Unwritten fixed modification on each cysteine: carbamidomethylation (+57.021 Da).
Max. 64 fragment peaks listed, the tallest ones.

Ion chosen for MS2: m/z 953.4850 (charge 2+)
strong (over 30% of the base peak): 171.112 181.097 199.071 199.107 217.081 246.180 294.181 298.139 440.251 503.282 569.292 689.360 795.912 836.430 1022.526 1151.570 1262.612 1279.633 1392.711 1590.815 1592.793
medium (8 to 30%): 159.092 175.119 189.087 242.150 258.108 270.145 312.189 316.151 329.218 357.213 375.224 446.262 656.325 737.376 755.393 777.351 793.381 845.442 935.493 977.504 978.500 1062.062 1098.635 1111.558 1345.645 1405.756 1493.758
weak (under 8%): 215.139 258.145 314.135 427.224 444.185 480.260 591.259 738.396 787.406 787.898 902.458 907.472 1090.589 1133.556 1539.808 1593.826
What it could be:
1) DTVPTLQESVFWGAEVK [99%]
PTMs: none
Error: +1.8 ppm
Matched intensity: 83%
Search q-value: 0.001
Organism: Ruegeria pomeroyi
Precursor neutral mass: 1904.955 Da
Identified fragments: 159.09 is imm W, 171.11 is PT-CO internal, 181.10 is PT-H2O internal, 189.09 is a2+, 199.07 is b2-H2O+, 199.11 is PT internal, 215.14 is TL internal, 217.08 is b2+, 242.15 is LQ internal, 246.18 is y2+, 258.11 is QE internal, 294.18 is PTL-H2O internal, 298.14 is b3-H2O+, 312.19 is PTL internal, 316.15 is b3+, 357.21 is y3-H2O+, 375.22 is y3+, 440.25 is PTLQ internal, 444.19 is WGAE internal, 446.26 is y4+, 503.28 is y5+, 569.29 is PTLQE internal, 656.33 is PTLQES internal, 689.36 is y6+, 737.38 is b7-H2O+, 755.39 is b7+, 787.41 is y14-NH3++, 795.91 is y14++, 836.43 is y7+, 845.44 is y15++, 935.49 is y8+, 1022.53 is y9+, 1133.56 is y10-H2O+, 1151.57 is y10+, 1262.61 is y11-NH3+, 1279.63 is y11+, 1392.71 is y12+, 1493.76 is y13+, 1590.82 is y14+

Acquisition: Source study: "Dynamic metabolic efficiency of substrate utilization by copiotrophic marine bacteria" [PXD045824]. Species in the dataset: Alteromonas macleodii and Ruegeria pomeroyi DSS-3. Cleaved with trypsin. Instrument for these spectra: Orbitrap Fusion.